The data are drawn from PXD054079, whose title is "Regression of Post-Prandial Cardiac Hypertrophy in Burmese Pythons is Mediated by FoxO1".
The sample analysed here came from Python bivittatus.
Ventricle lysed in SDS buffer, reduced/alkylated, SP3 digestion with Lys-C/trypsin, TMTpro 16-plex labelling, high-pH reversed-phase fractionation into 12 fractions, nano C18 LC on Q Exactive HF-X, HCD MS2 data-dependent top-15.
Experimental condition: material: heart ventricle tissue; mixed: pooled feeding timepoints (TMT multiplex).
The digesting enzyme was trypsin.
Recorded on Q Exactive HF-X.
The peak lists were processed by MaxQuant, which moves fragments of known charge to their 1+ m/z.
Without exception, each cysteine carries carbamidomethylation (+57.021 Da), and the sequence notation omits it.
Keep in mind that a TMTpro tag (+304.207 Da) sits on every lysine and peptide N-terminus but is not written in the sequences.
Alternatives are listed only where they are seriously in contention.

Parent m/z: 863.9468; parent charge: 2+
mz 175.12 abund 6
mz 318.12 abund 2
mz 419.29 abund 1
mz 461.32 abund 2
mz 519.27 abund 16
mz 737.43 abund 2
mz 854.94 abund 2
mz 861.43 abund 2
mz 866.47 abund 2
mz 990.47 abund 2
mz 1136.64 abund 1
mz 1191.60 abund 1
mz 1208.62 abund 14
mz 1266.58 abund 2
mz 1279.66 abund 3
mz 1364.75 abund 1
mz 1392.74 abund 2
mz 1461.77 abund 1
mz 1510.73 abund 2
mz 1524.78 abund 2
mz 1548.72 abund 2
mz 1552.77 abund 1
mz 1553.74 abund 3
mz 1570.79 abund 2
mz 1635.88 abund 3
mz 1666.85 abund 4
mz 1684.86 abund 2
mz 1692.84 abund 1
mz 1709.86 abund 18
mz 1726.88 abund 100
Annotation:
| m/z | ion |
|---|---|
| 175.12 | y1 |
| 318.12 | y2-17 |
| 461.32 | b1 |
| 519.27 | y4 |
| 737.43 | b3 |
| 854.94 | precursor-18(2+) |
| 861.43 | y8 |
| 866.47 | b4 |
| 990.47 | y9 |
| 1191.60 | b8-17 |
| 1208.62 | b8 |
| 1266.58 | y11 |
| 1279.66 | b9 |
| 1364.75 | a10 |
| 1392.74 | b10 |
| 1524.78 | a11 |
| 1552.77 | b11 |
| 1726.88 | precursor |
Putative IDs:
1) RFEELGGDALCR [99%]
Elemental formula: C67[13C]7H120N20[15N]2O23S
Calculated monoisotopic mass: 1725.8793 Da
Matched intensity: 80%
Bond coverage: 7 of 11
Precursor neutral mass: 1725.879 Da